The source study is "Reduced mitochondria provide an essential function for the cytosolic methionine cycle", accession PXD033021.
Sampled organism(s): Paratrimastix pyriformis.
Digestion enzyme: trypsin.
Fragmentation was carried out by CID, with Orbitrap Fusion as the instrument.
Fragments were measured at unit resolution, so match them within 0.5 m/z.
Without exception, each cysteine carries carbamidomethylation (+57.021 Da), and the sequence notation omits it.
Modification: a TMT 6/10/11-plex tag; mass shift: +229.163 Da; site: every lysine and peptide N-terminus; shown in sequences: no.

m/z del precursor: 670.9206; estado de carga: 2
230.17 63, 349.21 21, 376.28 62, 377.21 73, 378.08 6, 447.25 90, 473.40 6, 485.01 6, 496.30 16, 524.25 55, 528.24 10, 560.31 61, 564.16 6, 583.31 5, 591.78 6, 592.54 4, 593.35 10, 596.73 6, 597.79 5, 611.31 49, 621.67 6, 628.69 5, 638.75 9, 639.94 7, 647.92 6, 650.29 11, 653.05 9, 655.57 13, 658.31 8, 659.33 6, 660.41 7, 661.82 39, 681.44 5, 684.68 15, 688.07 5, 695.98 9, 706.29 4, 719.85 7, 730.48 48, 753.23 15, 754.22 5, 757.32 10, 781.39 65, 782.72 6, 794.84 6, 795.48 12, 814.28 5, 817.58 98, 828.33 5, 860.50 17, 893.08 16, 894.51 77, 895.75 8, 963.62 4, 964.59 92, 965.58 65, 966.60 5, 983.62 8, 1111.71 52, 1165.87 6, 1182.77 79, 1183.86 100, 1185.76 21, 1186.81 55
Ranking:
#1 FFSGLLAK, 0.99
Chemical formula: C60[13C]8H107N11[15N]2O14 | Theoretical neutral mass: 1339.8270 Da | Matched intensity: 54% | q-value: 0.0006 | Source protein: Uncharacterized protein (PAPYR_6281, A0ABQ8UFH6) | Precursor neutral mass: 1339.827 Da | Residues the ladder does not order: G4-L5
Marked peaks: 817.58 is y6, 964.59 is y7, 447.25 is y2, 894.51 is b6, 377.21 is b1, 781.39 is b5, 376.28 is y1, 560.31 is y3, 524.25 is b2, 611.31 is b3, 730.48 is y5, 661.82 is p-H2O(2+), 349.21 is a1, 496.30 is a2, 650.29 is b4-H2O, 593.35 is b3-H2O, 378.08 is b1+i, 583.31 is a3